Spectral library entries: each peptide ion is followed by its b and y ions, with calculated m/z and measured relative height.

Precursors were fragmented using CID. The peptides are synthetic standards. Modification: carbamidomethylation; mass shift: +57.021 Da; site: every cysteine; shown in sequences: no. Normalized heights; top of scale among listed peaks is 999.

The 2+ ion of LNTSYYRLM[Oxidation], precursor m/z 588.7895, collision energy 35
1063.488 = 20 <y8>, 1011.526 = 80 <b8>, 949.445 = 420 <y7>, 898.442 = 110 <b7>, 848.397 = 300 <y6>, 761.365 = 340 <y5>, 742.341 = 30 <b6>, 598.302 = 390 <y4>,
579.277 = 999 <b5>, 532.247 = 90 <y8++>, 506.267 = 30 <b8++>, 475.226 = 110 <y7++>, 435.238 = 150 <y3>, 424.702 = 10 <y6++>, 416.214 = 50 <b4>, 381.186 = 20 <y5++>,
329.182 = 120 <b3>, 279.137 = 50 <y2>, 228.134 = 140 <b2>

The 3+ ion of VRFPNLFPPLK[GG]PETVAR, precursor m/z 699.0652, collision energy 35
1221.695 = 80 <y10>, 1124.642 = 60 <y9>, 971.546 = 20 <b8>, 920.509 = 10 <y15++>, 914.505 = 30 <y7>, 875.986 = 250 <b14++>, 874.493 = 589 <b7>, 846.975 = 30 <y14++>,
825.462 = 10 <b13++>, 798.449 = 10 <y13++>, 760.940 = 20 <b12++>, 727.425 = 90 <b6>, 712.414 = 60 <b11++>, 684.885 = 50 <y11++>, 672.367 = 280 <y6>, 614.341 = 40 <b5>,
611.351 = 999 <y10++>, 591.345 = 30 <b10++>, 575.315 = 20 <y5>, 562.825 = 40 <y9++>, 514.298 = 10 <y8++>, 486.277 = 40 <b8++>, 457.756 = 40 <y7++>, 446.272 = 20 <y4>,
437.750 = 40 <b7++>, 364.216 = 20 <b6++>, 336.687 = 20 <y6++>

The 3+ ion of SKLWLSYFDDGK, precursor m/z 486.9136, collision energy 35
878.477 = 90 <b7>, 831.352 = 250 <y7>, 744.320 = 470 <y6>, 715.414 = 250 <b6>, 686.351 = 30 <y11++>, 656.814 = 10 <b11++>, 628.382 = 430 <b5>, 622.303 = 120 <y10++>,
581.257 = 999 <y5>, 570.790 = 20 <b9++>, 565.761 = 50 <y9++>, 515.298 = 130 <b4>, 513.276 = 100 <b8++>, 472.722 = 150 <y8++>, 439.742 = 450 <b7++>, 434.188 = 300 <y4>,
416.180 = 629 <y7++>, 372.664 = 410 <y6++>, 358.211 = 350 <b6++>, 329.218 = 50 <b3>, 319.161 = 50 <y3>, 314.694 = 200 <b5++>, 291.132 = 190 <y5++>, 217.598 = 10 <y4++>,
216.134 = 90 <b2>, 204.134 = 110 <y2>

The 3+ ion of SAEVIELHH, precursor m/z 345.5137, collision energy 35
648.346 = 83 <y5>, 629.314 = 14 <b6>, 535.262 = 166 <y4>, 500.271 = 42 <b5>, 474.251 = 305 <y8++>, 440.232 = 28 <b8++>, 438.732 = 999 <y7++>, 406.220 = 111 <y3>,
387.187 = 83 <b4>, 374.211 = 208 <y6++>, 324.677 = 111 <y5++>, 293.136 = 42 <y2>, 288.119 = 69 <b3>, 268.135 = 55 <y4++>, 203.614 = 69 <y3++>, 159.076 = 264 <b2>,
156.077 = 83 <y1>

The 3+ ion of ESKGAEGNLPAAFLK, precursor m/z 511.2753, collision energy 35
886.427 = 70 <b9>, 773.342 = 70 <b8>, 759.476 = 30 <y7>, 701.888 = 30 <y14++>, 693.357 = 20 <b14++>, 659.299 = 10 <b7>, 646.392 = 999 <y6>, 636.815 = 20 <b13++>,
602.278 = 10 <b6>, 563.280 = 20 <b12++>, 549.340 = 50 <y5>, 478.302 = 20 <y4>, 465.774 = 20 <y9++>, 443.717 = 220 <b9++>, 407.265 = 10 <y3>, 387.175 = 30 <b8++>,
380.242 = 50 <y7++>, 323.700 = 470 <y6++>, 260.197 = 20 <y2>

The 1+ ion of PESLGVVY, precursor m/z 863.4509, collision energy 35
682.377 = 889 <b7>, 637.356 = 80 <y6>, 583.309 = 999 <b6>, 550.324 = 40 <y5>, 484.240 = 90 <b5>, 427.219 = 90 <b4>, 314.135 = 110 <b3>, 281.150 = 10 <y2>

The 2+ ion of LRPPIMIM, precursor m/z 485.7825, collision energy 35
821.507 = 350 <b7>, 708.423 = 400 <b6>, 701.372 = 240 <y6>, 577.382 = 100 <b5>, 464.298 = 70 <b4>, 429.240 = 110 <y7++>, 411.257 = 999 <b7++>, 394.183 = 70 <y3>,
367.245 = 20 <b3>, 354.715 = 480 <b6++>, 270.192 = 500 <b2>, 263.142 = 160 <y2>, 150.058 = 90 <y1>

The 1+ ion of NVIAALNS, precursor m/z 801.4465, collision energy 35
696.404 = 490 <b7>, 687.404 = 10 <y7>, 588.335 = 190 <y6>, 582.361 = 999 <b6>, 475.251 = 130 <y5>, 469.277 = 480 <b5>, 404.214 = 20 <y4>, 398.240 = 100 <b4>,
327.203 = 60 <b3>

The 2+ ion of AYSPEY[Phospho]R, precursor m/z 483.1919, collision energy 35
731.276 = 999 <y5>, 644.244 = 809 <y4>, 548.235 = 30 <b5>, 547.191 = 20 <y3>, 447.673 = 30 <y6++>, 418.149 = 50 <y2>, 366.142 = 519 <y5++>, 322.140 = 609 <b3>,
235.108 = 340 <b2>

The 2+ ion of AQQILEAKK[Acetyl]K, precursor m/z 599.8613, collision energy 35
1052.610 = 180 <b9>, 999.620 = 480 <y8>, 882.504 = 30 <b8>, 871.561 = 599 <y7>, 758.477 = 999 <y6>, 754.409 = 90 <b7>, 683.372 = 100 <b6>, 645.393 = 509 <y5>,
564.343 = 90 <y9++>, 554.330 = 90 <b5>, 526.809 = 40 <b9++>, 516.350 = 430 <y4>, 500.314 = 390 <y8++>, 445.313 = 160 <y3>, 441.756 = 40 <b8++>, 441.246 = 190 <b4>,
436.284 = 10 <y7++>, 379.742 = 10 <y6++>, 328.162 = 330 <b3>, 317.218 = 230 <y2>, 200.103 = 170 <b2>

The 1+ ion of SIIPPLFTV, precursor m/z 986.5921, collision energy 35
869.513 = 190 <b8>, 786.476 = 150 <y7>, 768.465 = 220 <b7>, 673.392 = 999 <y6>, 621.397 = 40 <b6>, 576.339 = 10 <y5>

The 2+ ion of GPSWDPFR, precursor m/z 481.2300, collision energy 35
807.378 = 460 <y6>, 787.341 = 50 <b7>, 720.346 = 509 <y5>, 640.273 = 10 <b6>, 543.220 = 480 <b5>, 534.267 = 819 <y4>, 452.719 = 310 <y7++>, 428.193 = 220 <b4>,
419.240 = 999 <y3>, 404.193 = 150 <y6++>, 360.677 = 20 <y5++>, 322.187 = 30 <y2>, 242.114 = 120 <b3>, 175.119 = 60 <y1>, 155.081 = 90 <b2>